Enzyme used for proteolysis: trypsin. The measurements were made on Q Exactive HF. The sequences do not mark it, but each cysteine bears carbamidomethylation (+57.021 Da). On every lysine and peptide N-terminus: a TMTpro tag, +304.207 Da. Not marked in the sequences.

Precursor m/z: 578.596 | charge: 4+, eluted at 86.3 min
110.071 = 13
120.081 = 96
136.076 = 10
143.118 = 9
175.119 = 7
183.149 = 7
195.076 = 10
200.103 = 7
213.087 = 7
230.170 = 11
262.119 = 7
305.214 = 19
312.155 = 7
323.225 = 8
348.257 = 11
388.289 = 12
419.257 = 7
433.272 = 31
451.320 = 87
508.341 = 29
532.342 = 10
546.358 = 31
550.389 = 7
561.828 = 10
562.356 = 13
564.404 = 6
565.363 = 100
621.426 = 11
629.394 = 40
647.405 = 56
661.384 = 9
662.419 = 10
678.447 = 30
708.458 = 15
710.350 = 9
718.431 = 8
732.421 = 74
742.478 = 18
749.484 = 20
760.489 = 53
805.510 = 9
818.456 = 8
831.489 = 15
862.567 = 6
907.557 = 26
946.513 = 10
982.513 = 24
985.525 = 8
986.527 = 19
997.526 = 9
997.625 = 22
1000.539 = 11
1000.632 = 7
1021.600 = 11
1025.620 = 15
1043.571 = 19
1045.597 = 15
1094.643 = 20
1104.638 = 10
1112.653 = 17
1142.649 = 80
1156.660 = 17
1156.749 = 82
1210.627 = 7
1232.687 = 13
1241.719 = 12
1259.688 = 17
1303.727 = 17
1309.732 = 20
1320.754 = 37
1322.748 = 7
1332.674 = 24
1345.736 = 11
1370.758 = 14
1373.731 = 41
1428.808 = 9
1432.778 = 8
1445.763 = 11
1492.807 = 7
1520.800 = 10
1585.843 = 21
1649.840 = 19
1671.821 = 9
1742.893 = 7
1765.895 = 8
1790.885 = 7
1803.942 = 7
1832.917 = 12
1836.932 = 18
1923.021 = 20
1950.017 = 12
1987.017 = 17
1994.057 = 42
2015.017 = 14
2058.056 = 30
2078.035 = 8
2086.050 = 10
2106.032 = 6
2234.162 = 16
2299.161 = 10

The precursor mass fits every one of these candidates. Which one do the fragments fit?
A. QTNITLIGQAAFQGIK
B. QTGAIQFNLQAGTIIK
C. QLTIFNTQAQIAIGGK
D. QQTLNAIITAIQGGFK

QLTIFNTQAQIAIGGK, candidate C. b and y ions matched in the spectrum: 5 for A, 3 for B, 12 for C and 2 for D.

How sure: 0.99
Peak identities: 120.081 (F immonium) | 305.214 (cleaved tag) | 433.272 (b1) | 451.320 (y1) | 508.341 (y2) | 546.358 (b2) | 565.363 (y3) | 629.394 (b3-H2O) | 647.405 (b3) | 678.447 (y4) | 742.478 (b4-H2O) | 749.484 (y5) | 760.489 (b4) | 862.567 (y6) | 907.557 (b5) | 1021.600 (b6) | 1104.638 (b7-H2O) | 1232.687 (b8-H2O) | 1303.727 (b9-H2O) | 1432.778 (b10-NH3)